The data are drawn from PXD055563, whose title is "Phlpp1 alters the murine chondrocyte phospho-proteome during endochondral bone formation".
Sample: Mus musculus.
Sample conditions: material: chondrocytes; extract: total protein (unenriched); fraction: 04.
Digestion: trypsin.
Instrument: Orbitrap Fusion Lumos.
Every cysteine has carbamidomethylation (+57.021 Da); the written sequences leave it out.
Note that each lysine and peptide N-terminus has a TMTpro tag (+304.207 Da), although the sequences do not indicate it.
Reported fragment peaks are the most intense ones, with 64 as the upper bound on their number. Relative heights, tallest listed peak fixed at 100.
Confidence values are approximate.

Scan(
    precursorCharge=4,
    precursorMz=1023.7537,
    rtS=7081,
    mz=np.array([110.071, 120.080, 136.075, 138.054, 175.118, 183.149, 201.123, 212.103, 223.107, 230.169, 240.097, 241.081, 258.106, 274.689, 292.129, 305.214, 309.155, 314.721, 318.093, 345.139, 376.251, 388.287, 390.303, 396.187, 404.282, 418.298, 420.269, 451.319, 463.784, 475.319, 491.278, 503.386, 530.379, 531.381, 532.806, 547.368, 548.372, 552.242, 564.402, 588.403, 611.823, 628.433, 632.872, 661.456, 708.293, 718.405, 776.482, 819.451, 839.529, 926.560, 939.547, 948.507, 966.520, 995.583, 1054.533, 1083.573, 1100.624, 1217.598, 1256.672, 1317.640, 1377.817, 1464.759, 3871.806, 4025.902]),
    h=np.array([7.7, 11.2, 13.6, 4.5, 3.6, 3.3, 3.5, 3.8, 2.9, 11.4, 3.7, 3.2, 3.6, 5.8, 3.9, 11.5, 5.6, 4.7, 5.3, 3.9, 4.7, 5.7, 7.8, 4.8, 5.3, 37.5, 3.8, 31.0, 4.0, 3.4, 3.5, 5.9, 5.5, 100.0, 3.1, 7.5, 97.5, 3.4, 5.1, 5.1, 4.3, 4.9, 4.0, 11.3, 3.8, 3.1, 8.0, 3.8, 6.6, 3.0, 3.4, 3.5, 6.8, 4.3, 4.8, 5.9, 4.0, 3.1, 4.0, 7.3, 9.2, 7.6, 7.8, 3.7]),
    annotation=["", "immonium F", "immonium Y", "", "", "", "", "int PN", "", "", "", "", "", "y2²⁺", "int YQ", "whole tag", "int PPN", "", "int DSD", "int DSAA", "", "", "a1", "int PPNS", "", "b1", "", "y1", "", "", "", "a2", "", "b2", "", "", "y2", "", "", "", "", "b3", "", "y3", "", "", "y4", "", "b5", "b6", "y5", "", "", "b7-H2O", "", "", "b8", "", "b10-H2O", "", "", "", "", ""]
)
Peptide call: LLPPNSSSSSFSYQFSDLDSAAVDSDMYDLPK, highly likely, 90%
Molecular formula: C169[13C]14H277N37[15N]4O62S
Calculated monoisotopic mass: 4090.9855 Da
Error: +0.1 ppm
Stretches of unproven order: P4-N5, S9-M27